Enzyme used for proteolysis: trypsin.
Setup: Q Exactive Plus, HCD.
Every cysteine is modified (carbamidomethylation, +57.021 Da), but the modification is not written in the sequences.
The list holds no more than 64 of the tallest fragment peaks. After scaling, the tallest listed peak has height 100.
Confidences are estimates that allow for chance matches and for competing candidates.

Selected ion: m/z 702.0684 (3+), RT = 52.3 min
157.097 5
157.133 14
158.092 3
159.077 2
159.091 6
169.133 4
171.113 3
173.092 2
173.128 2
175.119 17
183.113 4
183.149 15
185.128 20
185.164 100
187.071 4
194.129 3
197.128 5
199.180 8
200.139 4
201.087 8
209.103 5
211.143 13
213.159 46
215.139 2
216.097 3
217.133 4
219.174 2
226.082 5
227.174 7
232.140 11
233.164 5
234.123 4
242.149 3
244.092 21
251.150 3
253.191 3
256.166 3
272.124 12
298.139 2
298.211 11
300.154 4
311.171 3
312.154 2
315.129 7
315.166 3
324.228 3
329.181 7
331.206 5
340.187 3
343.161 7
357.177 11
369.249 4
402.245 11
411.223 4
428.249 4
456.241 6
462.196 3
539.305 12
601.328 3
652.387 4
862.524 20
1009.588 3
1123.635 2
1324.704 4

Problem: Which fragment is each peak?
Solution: 175.119 y1+ +R | 232.140 y2+ +G | 331.206 y3+ +V | 402.245 y4+ +A | 539.305 y5+ +H | 652.387 y6+ +I | 862.524 y8+ +PL | 1009.588 y9+ +F | 1123.635 y10+ +N | 213.159 b2+ +VI | 369.249 b4+ +VG | 158.092 y1-NH3+ | 185.164 a2+ | 157.097 int. VG | 157.133 int. AL-CO | 159.077 int. DA-CO | 171.113 int. AV | 173.092 int. AE-CO | 183.149 int. PL-CO | 185.128 int. AL | 187.071 int. DA | 199.180 int. LL-CO | 201.087 int. AE | 209.103 int. HA | 211.143 int. PL | 216.097 int. EN-CO | 226.082 int. EN-H2O | 227.174 int. LL | 244.092 int. EN | 251.150 int. IH | 272.124 int. VGD | 298.211 int. ALL | 300.154 int. DAL | 315.129 int. AEN | 324.228 int. PLI | 343.161 int. VGDA | 357.177 int. GDAL | 462.196 int. AENF

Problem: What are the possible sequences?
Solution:
#1 VIVGDALLAENFPLIHAVGR - 99%

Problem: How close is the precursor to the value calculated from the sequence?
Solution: The theoretical value, m/z 702.0686, yields a relative error of -0.3 ppm.